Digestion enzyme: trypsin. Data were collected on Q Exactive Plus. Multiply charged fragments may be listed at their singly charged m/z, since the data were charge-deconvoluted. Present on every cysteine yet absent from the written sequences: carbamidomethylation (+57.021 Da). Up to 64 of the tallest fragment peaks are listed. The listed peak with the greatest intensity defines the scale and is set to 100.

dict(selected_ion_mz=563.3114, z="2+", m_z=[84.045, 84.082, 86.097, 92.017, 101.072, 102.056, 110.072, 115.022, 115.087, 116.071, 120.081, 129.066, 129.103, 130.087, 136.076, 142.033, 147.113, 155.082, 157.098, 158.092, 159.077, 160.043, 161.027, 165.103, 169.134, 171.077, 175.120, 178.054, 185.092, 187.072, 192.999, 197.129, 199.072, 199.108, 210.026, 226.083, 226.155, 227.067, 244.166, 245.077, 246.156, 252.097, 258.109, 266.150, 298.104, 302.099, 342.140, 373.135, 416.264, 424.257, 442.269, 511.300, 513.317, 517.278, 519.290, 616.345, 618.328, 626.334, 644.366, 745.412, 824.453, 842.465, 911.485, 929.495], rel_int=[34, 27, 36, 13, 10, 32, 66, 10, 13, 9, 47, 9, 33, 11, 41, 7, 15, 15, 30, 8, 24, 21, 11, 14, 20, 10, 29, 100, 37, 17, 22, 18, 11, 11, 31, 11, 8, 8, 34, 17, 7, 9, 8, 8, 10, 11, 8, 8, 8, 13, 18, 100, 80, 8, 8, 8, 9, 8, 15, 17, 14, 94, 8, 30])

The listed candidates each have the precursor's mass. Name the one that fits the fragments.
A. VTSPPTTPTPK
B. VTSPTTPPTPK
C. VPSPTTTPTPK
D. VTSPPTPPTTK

VPSPTTTPTPK, option C.

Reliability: secure, 99%
Peaks accounted for: 84.082 -> immonium K-NH3, 129.103 -> y1-H2O, 130.087 -> y1-NH3, 147.113 -> y1, 169.134 -> a2, 197.129 -> b2, 226.155 -> y2-H2O, 244.166 -> y2, 266.150 -> b3-H2O, 424.257 -> y4-H2O, 442.269 -> y4, 644.366 -> y6, 745.412 -> y7, 824.453 -> y8-H2O, 842.465 -> y8, 911.485 -> y9-H2O, 929.495 -> y9